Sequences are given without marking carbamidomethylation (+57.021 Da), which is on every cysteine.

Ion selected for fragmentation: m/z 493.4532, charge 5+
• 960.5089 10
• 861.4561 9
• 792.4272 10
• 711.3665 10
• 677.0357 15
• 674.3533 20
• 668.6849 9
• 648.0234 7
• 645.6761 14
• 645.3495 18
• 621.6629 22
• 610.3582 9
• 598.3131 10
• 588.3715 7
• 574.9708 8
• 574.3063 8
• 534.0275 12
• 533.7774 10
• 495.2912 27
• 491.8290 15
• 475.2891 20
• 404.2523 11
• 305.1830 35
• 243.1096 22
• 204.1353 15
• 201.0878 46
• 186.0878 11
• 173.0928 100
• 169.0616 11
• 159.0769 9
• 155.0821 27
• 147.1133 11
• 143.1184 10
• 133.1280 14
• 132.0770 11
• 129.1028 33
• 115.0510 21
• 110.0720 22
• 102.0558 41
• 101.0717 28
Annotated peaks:
* 101.0717 = immonium Q
* 102.0558 = immonium E
* 110.0720 = immonium H
* 115.0510 = int(GG)
* 129.1028 = y1-H2O
* 147.1133 = y1
* 159.0769 = int(SA)
* 173.0928 = a2
* 186.0878 = int(GQ)
* 201.0878 = b2
* 204.1353 = y2
* 243.1096 = int(GGQ)
* 305.1830 = y3
* 404.2523 = y4
* 475.2891 = y5
* 574.3063 = y16 3+
* 588.3715 = y6
* 621.6629 = y18 3+
* 645.3495 = y19 3+
* 674.3533 = y20 3+
* 792.4272 = y15 2+
* 960.5089 = y9
Proposed peptide: AEGGQSAAAHSAHTVKQEDIAVTGK - very high, 99%
Formula: C102H167N33O38; Theoretical neutral mass: 2462.2150 Da; Intensity explained: 70%; Species: Homo sapiens; Measured neutral mass: 2462.230 Da; Order not fixed by the main ion series: A1-E2, G3-Q5, S11-K16, Q17-D19

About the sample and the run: Sample from Homo sapiens. Sample details: extract: whole proteome; method: triplex SILAC (light/medium/heavy), basic reversed-phase fractionation, Q Exactive; silac mix: light DMSO, medium lenalidomide 1 uM, heavy lenalidomide 10 uM; fraction: 14. Digestion protease: trypsin. Fragment ions were generated by HCD.